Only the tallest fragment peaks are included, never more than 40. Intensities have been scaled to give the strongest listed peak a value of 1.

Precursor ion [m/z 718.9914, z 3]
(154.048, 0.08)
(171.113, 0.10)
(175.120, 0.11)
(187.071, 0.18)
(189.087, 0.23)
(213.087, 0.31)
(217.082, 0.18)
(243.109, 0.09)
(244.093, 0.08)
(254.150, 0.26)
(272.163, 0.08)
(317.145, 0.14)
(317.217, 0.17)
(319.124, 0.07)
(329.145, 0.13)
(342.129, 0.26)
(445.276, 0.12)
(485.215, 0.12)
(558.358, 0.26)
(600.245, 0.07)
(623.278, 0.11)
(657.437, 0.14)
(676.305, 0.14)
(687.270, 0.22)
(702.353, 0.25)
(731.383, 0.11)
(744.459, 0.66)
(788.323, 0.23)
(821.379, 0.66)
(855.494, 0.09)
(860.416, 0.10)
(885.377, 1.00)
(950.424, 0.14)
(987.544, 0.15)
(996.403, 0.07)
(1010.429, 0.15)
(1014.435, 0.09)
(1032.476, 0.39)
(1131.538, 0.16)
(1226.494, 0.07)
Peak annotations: [(175.120, "y1"), (485.215, "y3"), (243.109, "y3^2"), (600.245, "y4"), (687.270, "y5"), (788.323, "y6"), (885.377, "y7"), (1014.435, "y8"), (1226.494, "y10"), (272.163, "b3"), (623.278, "y5-64"), (821.379, "y7-64"), (950.424, "y8-64"), (996.403, "y8-18"), (254.150, "b3-18"), (317.145, "TTN internal"), (342.129, "PDE internal")]
Sequence: ASLVNQTTNPDEPTSDYM(ox)R
Probability: 99%
Error: -0.5 ppm; Intensity explained: 47%; Backbone bonds with an ion: 9 of 18; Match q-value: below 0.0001; Protein match: DUF1760-domain-containing protein (SMACR_06706, A0A8S8ZS71); Protein positions: 407-425; Protein's organism: Sordaria macrospora; Observed mass: 2153.952 Da

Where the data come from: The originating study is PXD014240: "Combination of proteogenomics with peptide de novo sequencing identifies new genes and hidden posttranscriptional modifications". Sample: Sordaria macrospora. Sample details: strain: R19027 (wild type); genotype: wild type; genome: PRJNA391581; material: mycelium; time: 7 days; medium: BMM liquid medium; method: trypsin digestion, pH 8. The protease here was trypsin.